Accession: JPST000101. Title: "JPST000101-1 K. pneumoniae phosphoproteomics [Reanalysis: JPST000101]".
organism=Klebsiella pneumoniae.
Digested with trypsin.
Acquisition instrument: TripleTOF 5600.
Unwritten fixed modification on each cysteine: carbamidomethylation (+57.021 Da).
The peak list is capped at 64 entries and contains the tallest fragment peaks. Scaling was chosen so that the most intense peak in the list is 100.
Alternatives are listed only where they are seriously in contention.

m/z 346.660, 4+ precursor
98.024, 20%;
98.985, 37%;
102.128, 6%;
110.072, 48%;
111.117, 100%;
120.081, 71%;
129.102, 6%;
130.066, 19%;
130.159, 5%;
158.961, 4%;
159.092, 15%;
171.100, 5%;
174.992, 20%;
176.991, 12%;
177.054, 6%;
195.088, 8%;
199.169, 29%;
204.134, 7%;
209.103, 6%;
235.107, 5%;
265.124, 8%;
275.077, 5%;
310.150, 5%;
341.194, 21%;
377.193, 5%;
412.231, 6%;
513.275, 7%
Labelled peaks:
204.134 y2 +GK
341.194 y3 +H
171.100 y3²⁺
412.231 y4 +A
513.275 y5 +T
129.102 y1-H2O
310.150 TAH internal
110.072 imm. H
120.081 imm. F
159.092 imm. W
ID: NNGHWDFTAHGK
Certainty: 0.90
Modifications: none; Elemental formula: C61H82N20O18; Bond coverage: 4 of 11; Order taken from the database: N1-F7, G11-K12